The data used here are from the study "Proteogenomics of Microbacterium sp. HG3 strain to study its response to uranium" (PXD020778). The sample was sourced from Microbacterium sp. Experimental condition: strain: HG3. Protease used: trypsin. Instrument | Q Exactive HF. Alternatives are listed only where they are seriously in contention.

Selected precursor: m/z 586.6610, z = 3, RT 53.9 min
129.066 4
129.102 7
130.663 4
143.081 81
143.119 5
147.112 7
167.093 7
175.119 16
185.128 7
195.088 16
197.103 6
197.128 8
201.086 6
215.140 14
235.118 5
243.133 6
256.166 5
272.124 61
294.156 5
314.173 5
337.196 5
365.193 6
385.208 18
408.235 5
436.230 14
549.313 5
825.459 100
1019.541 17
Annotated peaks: 175.119 is y1 +R | 825.459 is y8 | 1019.541 is y10 +GH | 143.081 is b2 +AA | 272.124 is b3 +E | 385.208 is b4 +I | 167.093 is int. GH-CO | 185.128 is int. LA | 195.088 is int. GH | 197.128 is int. LT-H2O | 201.086 is int. AE | 215.140 is int. LT | 235.118 is int. HP | 243.133 is int. EI | 256.166 is int. LAA | 294.156 is int. VGH | 314.173 is int. AEI | 365.193 is int. AVGH
Potential peptides:
- AAEILAAVGHPGGPLTQR (prob. 90%)
Mods: none
Theoretical neutral mass: 1756.9584 Da
Mass error: +1.6 ppm
Share of listed intensity explained: 86%
Bonds covered: 6 of 17
Order taken from the database: L5-V8, G9-H10, P11-Q17